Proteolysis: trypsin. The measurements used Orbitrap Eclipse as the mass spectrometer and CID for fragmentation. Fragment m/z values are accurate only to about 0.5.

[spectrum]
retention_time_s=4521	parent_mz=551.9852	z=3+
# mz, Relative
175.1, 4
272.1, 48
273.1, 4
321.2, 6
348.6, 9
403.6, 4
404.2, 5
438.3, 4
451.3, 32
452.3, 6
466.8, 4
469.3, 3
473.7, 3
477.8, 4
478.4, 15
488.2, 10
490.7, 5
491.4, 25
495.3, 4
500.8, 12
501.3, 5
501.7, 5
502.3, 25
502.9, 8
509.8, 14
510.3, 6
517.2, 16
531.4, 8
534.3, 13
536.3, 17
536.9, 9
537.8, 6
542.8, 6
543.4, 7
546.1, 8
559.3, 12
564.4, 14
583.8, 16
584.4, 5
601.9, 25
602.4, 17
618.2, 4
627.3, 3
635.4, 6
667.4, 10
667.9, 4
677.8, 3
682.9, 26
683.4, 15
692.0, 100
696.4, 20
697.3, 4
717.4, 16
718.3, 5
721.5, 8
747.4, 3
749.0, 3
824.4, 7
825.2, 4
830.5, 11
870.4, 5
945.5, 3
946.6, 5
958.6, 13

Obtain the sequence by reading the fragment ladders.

Neutral mass 1652.934 Da (precursor m/z 551.9852, 3+).

From the C-terminus, the y series, with water plus one proton (19.018) as its origin:
y1 175.1: +156.1 = R
y2 272.1: +97.0 = P
y4 488.2: +216.1 = possibly D + T, or E + S (order not shown)
y5 559.3: +71.1 = A
y6 696.4: +137.1 = H
y7 824.4: +128.0 = Q
Difference between MH+ and the last y ion: 829.5 = a gap of unknown composition

Reading from the N-terminal end, the b series starts at a proton (1.007):
b2 531.4: +530.4 = possibly E + P, or L/I + L/I, after taking off the terminal +304.21 (order not shown)
b3 717.4: +186.0 = W
b4 830.5: +113.1 = L/I
b5 958.6: +128.1 = Q

Reading, N- to C-terminus: [530.4 Da]WLQHA[216.1 Da]PR (unresolved stretches are given as masses). Any L could be I.

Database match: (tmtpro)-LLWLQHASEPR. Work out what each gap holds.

(tmtpro)-LL accounts for the 530.4 gap (calc. 530.375).
SE accounts for the 216.1 gap (calc. 216.075).
Its calculated mass is 1652.932 Da, and the precursor gives 1652.934.

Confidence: 99%
Peak labels:
y1: 175.1
y2: 272.1
y4: 488.2
y5: 559.3
y6: 696.4
y6^2: 348.6
y7: 824.4
y8^2: 469.3
b2: 531.4
b3: 717.4
b4: 830.5
b5: 958.6
b7^2: 583.8
b8^2: 627.3
b9^2: 692.0
b9-H2O^2: 682.9
precursor-H2O^3: 546.1
y6 M+1: 697.3
b3 M+1: 718.3
y7 M+1: 825.2